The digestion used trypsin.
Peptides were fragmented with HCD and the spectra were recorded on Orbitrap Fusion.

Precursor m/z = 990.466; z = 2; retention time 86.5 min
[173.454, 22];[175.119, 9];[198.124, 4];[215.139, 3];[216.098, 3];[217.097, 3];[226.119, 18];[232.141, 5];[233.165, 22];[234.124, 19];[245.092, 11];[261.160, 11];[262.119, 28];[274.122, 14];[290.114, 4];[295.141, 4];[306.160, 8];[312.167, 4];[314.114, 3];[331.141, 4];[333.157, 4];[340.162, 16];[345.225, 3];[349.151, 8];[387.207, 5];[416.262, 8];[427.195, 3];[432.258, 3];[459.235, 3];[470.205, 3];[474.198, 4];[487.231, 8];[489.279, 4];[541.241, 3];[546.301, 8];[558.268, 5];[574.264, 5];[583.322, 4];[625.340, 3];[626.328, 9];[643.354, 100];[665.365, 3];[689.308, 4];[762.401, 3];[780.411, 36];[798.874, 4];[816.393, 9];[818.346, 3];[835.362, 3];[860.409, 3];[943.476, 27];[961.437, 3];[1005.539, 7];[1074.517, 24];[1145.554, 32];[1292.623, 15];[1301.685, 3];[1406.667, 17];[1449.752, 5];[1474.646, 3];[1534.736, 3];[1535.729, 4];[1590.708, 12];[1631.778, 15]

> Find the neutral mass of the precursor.
Evaluating 2 × (m/z − 1.00728) gives 1978.917 Da.

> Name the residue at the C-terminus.
Residue: arginine (R).

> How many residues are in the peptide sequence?
The peptide is 18 residues long.

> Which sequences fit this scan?
NFSPQNFAMYHPGGSLGR, 99%

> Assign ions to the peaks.
175.119 y1+, 198.124 int. PQ-CO, 226.119 int. PQ, 232.141 y2+, 234.124 a2+, 245.092 b2-NH3+, 262.119 b2+, 331.141 b3-H2O+, 333.157 int. NFA, 340.162 int. PQN, 345.225 y3+, 349.151 b3+, 427.195 int. SPQN, 432.258 y4+, 487.231 int. PQNF, 489.279 y5+, 546.301 y6+, 558.268 int. PQNFA, 574.264 b5+, 625.340 y7-H2O+, 626.328 y7-NH3+, 643.354 y7+, 689.308 int. PQNFAM, 762.401 y8-H2O+, 780.411 y8+, 816.393 y15++, 943.476 y9+, 1074.517 y10+, 1145.554 y11+, 1292.623 y12+, 1406.667 y13+, 1534.736 y14+, 1535.729 y14+ 13C, 1631.778 y15+

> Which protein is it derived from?
Sugar isomerase, KpsF/GutQ family (kdsD, D5REE4), residues 177 to 194.

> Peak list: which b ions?
b2, b3 and b5.

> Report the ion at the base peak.
m/z 643.354 is labelled y7+, which refers to the last 7 residues (PGGSLGR), charge 1+.

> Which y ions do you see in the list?
y1, y2, y3, y4, y5, y6, y7, y8, y9, y10, y11, y12, y13, y14 and y15.